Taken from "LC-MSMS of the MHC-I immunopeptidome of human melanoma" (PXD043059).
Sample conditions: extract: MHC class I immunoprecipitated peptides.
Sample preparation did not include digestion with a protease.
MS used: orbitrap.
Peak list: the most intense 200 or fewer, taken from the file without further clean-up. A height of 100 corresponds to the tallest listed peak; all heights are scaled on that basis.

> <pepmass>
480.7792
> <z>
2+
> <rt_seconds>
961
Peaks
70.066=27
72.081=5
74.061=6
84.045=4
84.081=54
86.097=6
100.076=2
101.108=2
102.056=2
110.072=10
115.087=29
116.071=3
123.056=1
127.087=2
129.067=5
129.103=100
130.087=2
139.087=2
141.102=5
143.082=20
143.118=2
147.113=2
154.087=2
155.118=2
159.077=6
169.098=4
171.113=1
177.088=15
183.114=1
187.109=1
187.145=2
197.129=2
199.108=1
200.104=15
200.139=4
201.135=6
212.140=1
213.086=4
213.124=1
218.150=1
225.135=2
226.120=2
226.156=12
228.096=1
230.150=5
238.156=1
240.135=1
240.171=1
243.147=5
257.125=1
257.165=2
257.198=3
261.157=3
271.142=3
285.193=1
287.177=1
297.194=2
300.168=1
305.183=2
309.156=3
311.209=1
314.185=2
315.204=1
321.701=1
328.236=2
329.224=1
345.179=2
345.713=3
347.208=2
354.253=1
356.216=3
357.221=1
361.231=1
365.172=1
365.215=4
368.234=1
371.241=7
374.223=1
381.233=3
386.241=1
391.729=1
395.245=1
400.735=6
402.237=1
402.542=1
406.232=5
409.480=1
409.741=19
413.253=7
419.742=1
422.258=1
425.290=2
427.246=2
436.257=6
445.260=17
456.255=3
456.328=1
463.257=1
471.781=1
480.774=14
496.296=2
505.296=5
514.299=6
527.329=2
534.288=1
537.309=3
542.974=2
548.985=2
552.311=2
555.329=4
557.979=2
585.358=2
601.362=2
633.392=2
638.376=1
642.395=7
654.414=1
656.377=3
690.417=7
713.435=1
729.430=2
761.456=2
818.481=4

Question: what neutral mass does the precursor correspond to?
That works out to 959.544 Da: (m/z − 1.00728) × 2.

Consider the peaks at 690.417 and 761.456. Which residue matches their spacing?
The match is alanine (A): gap 71.039, residue mass 71.037.

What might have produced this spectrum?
{"AAGAGKVTKSA": "very high, 99%"}

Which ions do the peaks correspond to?
V immonium = 72.08; T immonium = 74.06; K-NH3 immonium = 84.08; K immonium = 101.11; a2 = 115.09; b2 = 143.08; y2-H2O = 159.08; y2 = 177.09; b3 = 200.10; a4 = 243.15; AGAG internal = 257.13; b4 = 271.14; GKV internal = 285.19; y3-H2O = 287.18; y3 = 305.18; GAGK internal = 314.19; y7^2 = 345.71; y8^2 = 381.23; GKVT internal = 386.24; y9-H2O^2 = 400.74; y4 = 406.23; y9^2 = 409.74; b10-H2O^2 = 427.25; b10^2 = 436.26; y10^2 = 445.26; b6 = 456.26; p-H2O^2 = 471.78; y5 = 505.30; a7 = 527.33; b7-H2O = 537.31; b7 = 555.33; y6 = 633.39; b8 = 656.38; y7 = 690.42; y8 = 761.46; y9 = 818.48

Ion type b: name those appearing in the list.
b2, b3, b4, b6, b7, b8 and b10.

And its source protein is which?
Elongation factor 1-alpha 1 (EEF1A1, P68104), residues 445 to 455 (not unique: other genes encoding it, 1).

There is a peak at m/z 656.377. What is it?
The identity of the m/z 656.377 peak is b8: the first 8 residues (AAGAGKVT), charge 1+.

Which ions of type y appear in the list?
y2, y3, y4, y5, y6, y7, y8, y9 and y10.